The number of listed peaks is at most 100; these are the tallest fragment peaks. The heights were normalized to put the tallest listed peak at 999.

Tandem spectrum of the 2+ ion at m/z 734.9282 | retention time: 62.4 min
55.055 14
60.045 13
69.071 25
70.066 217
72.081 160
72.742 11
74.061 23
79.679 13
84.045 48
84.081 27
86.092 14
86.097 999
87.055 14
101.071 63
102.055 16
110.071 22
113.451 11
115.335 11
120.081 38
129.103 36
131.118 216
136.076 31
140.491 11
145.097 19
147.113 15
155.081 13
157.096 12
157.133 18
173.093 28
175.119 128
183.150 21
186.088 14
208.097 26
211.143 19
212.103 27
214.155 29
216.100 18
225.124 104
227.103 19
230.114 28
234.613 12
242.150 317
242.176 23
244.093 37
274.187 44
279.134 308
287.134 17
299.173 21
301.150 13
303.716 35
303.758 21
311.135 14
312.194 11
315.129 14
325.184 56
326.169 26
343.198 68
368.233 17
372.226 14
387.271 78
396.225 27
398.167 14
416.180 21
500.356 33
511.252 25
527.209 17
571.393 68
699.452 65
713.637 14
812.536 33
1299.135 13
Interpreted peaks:
immonium L/I 86.097
b2 242.150
immonium V 72.081
y1 175.119
b2-17 225.124
y3 387.271
y5 571.393
b3 343.198
y6 699.452
immonium Q 101.071
b3-18 325.184
immonium E-18 84.045
y2 274.187
NE internal 244.093
y7 812.536
y4 500.356
a2 214.155
TA internal 173.093
QT internal 230.114
b4-18 396.225
QT-18 internal 212.103
b3-17 326.169
b5-17 511.252
immonium T 74.061
TANE internal 416.180
TA-28 internal 145.097
NE-28 internal 216.100
TAN internal 287.134
immonium E 102.055
ANE internal 315.129
immonium N 87.055
AN internal 186.088
TA-18 internal 155.081
QTA internal 301.150
Leading candidate: IQTANEIQALLVR 0.99
Modifications: none
Molecular formula: C64H113N19O20
Monoisotopic mass: 1467.8409 Da
Error: +0.6 ppm
Backbone bonds with an ion: 9 of 12
Observed mass: 1467.842 Da
Stretches of unproven order: I1-Q2, A4-E6

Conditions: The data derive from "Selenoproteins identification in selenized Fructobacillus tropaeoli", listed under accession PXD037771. The sample was taken from Fructobacillus tropaeoli. Sample details: strain: CRL 2034; material: cell-free extract; medium: MRSf; time: 24 h growth; extract: size-exclusion chromatography selenium peak fraction, trypsin digest. Proteins were proteolysed with trypsin. Peptides were fragmented with HCD and the spectra were recorded on Q Exactive HF.